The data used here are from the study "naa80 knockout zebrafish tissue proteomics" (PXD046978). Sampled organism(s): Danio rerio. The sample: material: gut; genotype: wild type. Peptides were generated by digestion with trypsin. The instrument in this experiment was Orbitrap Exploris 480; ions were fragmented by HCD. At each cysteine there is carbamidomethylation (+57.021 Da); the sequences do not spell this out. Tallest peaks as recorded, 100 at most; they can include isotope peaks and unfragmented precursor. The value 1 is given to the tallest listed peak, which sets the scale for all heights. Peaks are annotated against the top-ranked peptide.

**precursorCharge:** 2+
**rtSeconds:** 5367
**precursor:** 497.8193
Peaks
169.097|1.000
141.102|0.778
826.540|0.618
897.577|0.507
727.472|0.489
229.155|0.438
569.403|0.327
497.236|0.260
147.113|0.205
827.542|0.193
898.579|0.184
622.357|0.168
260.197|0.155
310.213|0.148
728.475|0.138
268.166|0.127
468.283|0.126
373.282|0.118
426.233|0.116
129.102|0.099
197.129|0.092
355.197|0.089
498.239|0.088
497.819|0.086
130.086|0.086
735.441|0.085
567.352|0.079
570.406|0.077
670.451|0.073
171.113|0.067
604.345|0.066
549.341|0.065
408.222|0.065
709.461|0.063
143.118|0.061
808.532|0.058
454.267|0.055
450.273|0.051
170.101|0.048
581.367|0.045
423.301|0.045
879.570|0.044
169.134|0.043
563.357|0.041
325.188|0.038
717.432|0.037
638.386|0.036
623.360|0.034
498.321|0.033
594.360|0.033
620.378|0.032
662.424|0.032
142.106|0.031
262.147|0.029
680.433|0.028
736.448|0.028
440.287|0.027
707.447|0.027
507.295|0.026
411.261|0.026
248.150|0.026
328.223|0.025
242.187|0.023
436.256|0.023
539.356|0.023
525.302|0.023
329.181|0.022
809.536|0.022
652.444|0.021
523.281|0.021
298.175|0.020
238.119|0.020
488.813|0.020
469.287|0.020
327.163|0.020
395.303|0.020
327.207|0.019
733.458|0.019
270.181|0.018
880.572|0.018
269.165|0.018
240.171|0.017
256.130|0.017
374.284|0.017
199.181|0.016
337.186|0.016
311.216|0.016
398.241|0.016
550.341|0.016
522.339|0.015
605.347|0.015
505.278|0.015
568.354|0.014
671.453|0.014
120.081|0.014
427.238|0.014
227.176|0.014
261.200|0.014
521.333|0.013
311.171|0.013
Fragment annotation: 147.113 y1; 260.197 y2; 373.282 y3; 569.403 y5; 670.451 y6; 727.472 y7; 826.540 y8; 897.577 y9; 169.097 b2; 268.166 b3; 325.188 b4; 426.233 b5; 622.357 b7; 735.441 b8; 129.102 y1-18; 130.086 y1-17; 242.187 y2-18; 652.444 y6-18; 709.461 y7-18; 808.532 y8-18; 879.570 y9-18; 440.287 y9-18(2+); 408.222 b5-18; 505.278 b6-18; 604.345 b7-18; 717.432 b8-18; 141.102 a2; 240.171 a3; 398.241 a5; 594.360 a7; 707.447 a8; 488.813 p-18(2+); 497.819 p(2+); 143.118 internal AV-28; 169.134 internal PV-28; 171.113 internal AV; 197.129 internal PV; 199.181 internal II-28; 227.176 internal II; 238.119 internal GTP-18; 256.130 internal GTP; 298.175 internal TPV; 310.213 internal PVI; 329.181 internal AVGT; 355.197 internal VGTP; 411.261 internal TPVI; 142.106 a2 13C; 170.101 b2 13C; 261.200 y2 13C; 311.216 internal PVI 13C; 374.284 y3 13C; 427.238 b5 13C; 498.321 p(2+) 13C; 570.406 y5 13C; 605.347 b7-18 13C; 623.360 b7 13C; 671.453 y6 13C; 728.475 y7 13C; 736.448 b8 13C; 809.536 y8-18 13C; 827.542 y8 13C; 880.572 y9-18 13C; 898.579 y9 13C
ID: PAVGTPVIIK [0.99]
Modifications: none; Mass error: +1.8 ppm; Cleavages seen: 8 of 9; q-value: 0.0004; Measured neutral mass: 993.624 Da; Cleavage: one end was not made by the enzyme